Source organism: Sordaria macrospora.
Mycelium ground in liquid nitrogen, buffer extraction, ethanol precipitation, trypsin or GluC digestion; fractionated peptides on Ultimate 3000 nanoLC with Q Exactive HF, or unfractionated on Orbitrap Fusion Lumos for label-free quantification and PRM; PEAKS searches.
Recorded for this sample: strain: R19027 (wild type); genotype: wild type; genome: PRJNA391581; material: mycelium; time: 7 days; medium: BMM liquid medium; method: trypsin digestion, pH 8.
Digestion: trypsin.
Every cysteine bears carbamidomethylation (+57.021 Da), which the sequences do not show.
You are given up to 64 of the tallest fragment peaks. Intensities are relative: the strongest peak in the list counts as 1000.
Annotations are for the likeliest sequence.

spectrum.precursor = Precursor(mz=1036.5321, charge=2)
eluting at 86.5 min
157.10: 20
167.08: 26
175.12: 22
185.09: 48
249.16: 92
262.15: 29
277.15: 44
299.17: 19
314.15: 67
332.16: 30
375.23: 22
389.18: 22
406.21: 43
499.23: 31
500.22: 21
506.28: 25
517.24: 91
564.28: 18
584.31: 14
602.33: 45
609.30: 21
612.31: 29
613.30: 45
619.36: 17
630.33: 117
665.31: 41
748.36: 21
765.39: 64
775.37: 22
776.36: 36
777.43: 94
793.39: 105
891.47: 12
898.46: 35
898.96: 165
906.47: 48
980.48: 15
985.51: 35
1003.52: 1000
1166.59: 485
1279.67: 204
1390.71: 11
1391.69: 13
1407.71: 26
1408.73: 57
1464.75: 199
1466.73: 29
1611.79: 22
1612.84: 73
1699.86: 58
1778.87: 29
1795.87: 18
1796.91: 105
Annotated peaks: y1 +R 175.12, y2 +S 262.15, y3 +L 375.23, y4 +M 506.28, y5 +L 619.36, y7 +GT 777.43, y9 +PE 1003.52, y11 +LY 1279.67, y13 +GQ 1464.75, y16++ +PSF 898.46, b2 +LY 277.15, b7 793.39, b8 +L 906.47, b10 +YP 1166.59, y5-NH3 602.33, y9-H2O 985.51, y12-NH3 1390.71, y16-NH3 1778.87, b7-H2O 775.37, b7-NH3 776.36, a2 249.16, a7 765.39, internal PS-CO 157.10, internal PS-H2O 167.08, internal PS 185.09, internal GQL 299.17, internal PSF-H2O 314.15, internal PSF 332.16, internal PSFG 389.18, internal PSFGQ 517.24, internal PSFGQL 630.33
ID: LYPSFGQLYPEGTLMLSR (almost certain, 99%)
Elemental formula: C96H146N22O27S
Precursor error: +2.3 ppm
Matched intensity: 78%
From protein: V-type proton ATPase subunit (SMACR_08273, A0A8S8ZSC8)
Residues: 240-257
Protein's organism: Sordaria macrospora
Precursor neutral mass: 2071.050 Da
Stretches of unproven order: L1-Y2, P3-F5, G6-Q7, G12-T13